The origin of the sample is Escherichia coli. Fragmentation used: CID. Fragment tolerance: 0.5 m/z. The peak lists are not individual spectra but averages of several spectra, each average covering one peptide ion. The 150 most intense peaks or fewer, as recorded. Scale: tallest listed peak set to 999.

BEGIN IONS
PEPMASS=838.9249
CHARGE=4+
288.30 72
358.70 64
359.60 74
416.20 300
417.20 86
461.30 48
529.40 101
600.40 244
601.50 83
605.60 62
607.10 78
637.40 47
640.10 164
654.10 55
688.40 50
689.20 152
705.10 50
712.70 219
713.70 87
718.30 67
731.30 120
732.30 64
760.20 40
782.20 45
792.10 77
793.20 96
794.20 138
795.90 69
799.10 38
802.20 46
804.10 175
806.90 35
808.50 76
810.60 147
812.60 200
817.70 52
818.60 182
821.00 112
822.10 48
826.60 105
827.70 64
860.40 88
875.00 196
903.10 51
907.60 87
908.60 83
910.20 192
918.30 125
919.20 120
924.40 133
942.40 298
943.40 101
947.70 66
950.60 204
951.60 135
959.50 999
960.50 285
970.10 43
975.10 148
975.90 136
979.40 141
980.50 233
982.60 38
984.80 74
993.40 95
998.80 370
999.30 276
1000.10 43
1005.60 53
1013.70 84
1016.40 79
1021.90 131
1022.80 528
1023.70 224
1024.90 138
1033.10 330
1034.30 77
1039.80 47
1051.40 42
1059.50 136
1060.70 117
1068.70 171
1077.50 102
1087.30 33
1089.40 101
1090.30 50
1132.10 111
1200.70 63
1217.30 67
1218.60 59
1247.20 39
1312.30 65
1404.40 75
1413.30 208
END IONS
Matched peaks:
y4 416.20
y5 529.40
y6 600.40
y7 731.30
y8 860.40
y10 1089.40
y13 2+ 718.30
y19 2+ 1022.80
b9 999.30
b15 2+ 810.60
b17 2+ 910.20
b18 2+ 959.50
b19 2+ 1033.10
b20 2+ 1068.70
b23 2+ 1247.20
b18-H2O 2+ 950.60
b20-H2O 2+ 1059.50
y4 isotope 417.20
y6 isotope 601.50
y7 isotope 732.30
y10 isotope 1090.30
Sequences that fit:
- GLNVM(ox)QNLLTAHPDVQAVFAQNDEMALGALR (confidence 99%)
Mods: oxidation on M5 | Theoretical neutral mass: 3351.6704 Da | From protein: Ribose import binding protein RbsB (rbsB, P02925) | Protein positions: 194-224 | Species: Escherichia coli | Residues whose order the peaks leave open: G1-L9, T10-H12, P13-V15, Q16-A17, N22-D23, G28-R31